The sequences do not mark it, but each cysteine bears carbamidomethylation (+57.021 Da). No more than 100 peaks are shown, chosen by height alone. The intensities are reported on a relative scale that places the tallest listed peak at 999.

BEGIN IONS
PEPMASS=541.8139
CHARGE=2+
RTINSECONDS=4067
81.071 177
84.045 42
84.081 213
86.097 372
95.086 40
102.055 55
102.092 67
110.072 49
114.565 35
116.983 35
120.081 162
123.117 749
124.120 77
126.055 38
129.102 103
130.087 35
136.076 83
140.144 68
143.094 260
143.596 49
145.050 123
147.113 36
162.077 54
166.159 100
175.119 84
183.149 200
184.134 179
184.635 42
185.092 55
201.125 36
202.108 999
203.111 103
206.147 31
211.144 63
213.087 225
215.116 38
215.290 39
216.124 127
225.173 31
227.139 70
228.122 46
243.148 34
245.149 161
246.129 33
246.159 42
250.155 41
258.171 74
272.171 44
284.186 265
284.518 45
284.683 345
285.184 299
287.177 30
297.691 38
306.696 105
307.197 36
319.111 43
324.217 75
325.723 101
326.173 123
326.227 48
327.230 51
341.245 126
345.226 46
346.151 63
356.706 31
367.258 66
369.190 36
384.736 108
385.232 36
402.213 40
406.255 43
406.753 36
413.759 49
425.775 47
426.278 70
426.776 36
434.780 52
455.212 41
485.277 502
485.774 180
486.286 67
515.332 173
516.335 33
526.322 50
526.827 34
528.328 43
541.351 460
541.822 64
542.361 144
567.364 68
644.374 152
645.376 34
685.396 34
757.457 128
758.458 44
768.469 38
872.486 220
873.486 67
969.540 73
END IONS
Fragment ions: y_1 = 175.119; y_2 = 246.159; y_3 = 345.226; y_5 = 515.332; y_5++ = 258.171; y_6 = 644.374; y_7 = 757.457; y_8 = 872.486; y_9 = 969.540; y_9++ = 485.277; b_2 = 211.144; b_3 = 326.173; a_2 = 183.149; internal PDLE = 455.212; imm(E-H2O) = 84.045; imm(L/I) = 86.097; imm(E) = 102.055; y_9++ M+1 = 485.774; y_5 M+1 = 516.335; y_6 M+1 = 645.376; y_7 M+1 = 758.458; y_8 M+1 = 873.486
Proposed peptide: LPDLEGIVAR (prob. 99%)
Modifications: none; Elemental formula: C48H83N13O15; Calculated mass: 1081.6132 Da; Precursor error: +0.1 ppm; Bond coverage: 8 of 9; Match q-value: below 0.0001; Protein match: VOC domain-containing protein (Esi_0215_0009, D7FRI2); Position in protein: 171-180; Observed mass: 1081.613 Da; Order not shown by the fragments: G6-I7

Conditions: The material is from Ectocarpus siliculosus. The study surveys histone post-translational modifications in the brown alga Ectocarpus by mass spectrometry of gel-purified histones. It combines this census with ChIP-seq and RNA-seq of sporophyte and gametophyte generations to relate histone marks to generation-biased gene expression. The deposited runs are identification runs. The sample: strain: Ec32; material: histones from isolated nuclei; extract: acid-extracted histones, SDS-PAGE gel band, protease digest. Protease for the digest: trypsin. Instrument: Q Exactive HF-X, HCD.